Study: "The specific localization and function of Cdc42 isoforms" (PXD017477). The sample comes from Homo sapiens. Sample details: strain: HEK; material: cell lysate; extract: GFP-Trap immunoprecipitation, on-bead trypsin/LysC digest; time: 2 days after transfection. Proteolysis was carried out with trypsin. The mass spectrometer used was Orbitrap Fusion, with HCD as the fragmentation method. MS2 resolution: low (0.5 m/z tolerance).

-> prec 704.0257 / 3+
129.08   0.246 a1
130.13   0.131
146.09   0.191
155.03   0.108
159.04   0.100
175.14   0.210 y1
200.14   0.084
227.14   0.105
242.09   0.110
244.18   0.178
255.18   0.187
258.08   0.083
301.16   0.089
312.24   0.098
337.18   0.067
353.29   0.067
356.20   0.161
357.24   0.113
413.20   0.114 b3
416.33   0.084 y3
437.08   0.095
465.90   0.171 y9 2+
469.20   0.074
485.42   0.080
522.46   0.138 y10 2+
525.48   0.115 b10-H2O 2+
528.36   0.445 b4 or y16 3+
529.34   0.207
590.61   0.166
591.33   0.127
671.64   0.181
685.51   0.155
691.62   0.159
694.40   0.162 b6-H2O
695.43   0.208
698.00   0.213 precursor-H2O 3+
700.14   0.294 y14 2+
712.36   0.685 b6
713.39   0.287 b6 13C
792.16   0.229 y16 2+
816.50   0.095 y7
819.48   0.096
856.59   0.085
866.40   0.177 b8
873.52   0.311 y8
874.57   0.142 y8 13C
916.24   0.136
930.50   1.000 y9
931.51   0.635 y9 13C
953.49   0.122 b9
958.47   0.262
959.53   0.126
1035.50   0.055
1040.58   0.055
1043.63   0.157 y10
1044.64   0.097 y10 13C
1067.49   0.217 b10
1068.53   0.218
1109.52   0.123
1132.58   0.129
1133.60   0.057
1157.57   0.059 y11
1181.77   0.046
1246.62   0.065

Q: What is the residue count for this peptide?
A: A total of 20 residues.

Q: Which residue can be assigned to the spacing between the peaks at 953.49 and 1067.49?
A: Peak-to-peak difference 114.00; matches asparagine (N), residue mass 114.04.

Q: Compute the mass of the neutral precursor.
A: Mass (neutral) 2109.055 Da, computed as (m/z − 1.00728) × 3.

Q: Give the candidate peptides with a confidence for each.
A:
#1 RQQDPSPGSNLGGGDDLKLR, probability 0.99

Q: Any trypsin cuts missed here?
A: Total missed: 2 (after R1 and K18).

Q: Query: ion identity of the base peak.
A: Ion: y9. m/z: 930.50. Corresponds to the last 9 residues (GGGDDLKLR), charge 1+.